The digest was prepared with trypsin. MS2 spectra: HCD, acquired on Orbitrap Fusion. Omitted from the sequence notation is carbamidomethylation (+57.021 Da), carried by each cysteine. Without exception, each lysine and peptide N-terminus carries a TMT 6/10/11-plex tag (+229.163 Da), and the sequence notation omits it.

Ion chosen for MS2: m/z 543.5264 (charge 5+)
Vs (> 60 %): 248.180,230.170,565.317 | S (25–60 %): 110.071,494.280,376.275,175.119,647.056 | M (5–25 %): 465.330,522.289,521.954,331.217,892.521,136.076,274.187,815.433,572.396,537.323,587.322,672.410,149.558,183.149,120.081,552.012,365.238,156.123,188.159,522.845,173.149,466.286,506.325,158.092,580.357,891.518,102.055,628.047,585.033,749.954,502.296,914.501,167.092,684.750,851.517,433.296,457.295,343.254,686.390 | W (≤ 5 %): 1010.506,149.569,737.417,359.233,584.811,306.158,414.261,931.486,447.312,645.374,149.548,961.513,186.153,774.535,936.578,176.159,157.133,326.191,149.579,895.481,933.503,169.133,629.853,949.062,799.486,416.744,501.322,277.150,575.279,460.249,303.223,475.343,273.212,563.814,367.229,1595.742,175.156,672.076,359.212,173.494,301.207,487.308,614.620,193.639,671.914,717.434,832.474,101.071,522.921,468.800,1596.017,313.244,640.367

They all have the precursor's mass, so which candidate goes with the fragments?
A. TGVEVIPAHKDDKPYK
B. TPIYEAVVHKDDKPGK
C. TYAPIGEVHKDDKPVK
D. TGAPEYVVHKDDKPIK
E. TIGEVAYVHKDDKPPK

Result: C, TYAPIGEVHKDDKPVK. b and y ions matched to peaks: 3 for A, 3 for B, 17 for C, 2 for D and 3 for E.

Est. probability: 0.99
Peaks accounted for:
- 230.170: intact tag
- 565.317: b3
- 110.071: Imm-H
- 494.280: b2
- 376.275: y1
- 647.056: y11^3+
- 465.330: y4^2+
- 331.217: b1
- 136.076: Imm-Y
- 572.396: y3
- 537.323: a3
- 552.012: y8^3+
- 522.845: y5^2+
- 466.286: a2
- 506.325: y7^3+
- 580.357: y6^2+
- 102.055: Imm-E
- 628.047: y10^3+
- 585.033: y9^3+
- 684.750: y12^3+
- 961.513: b7
- 303.223: a1
- 475.343: y2
- 832.474: b6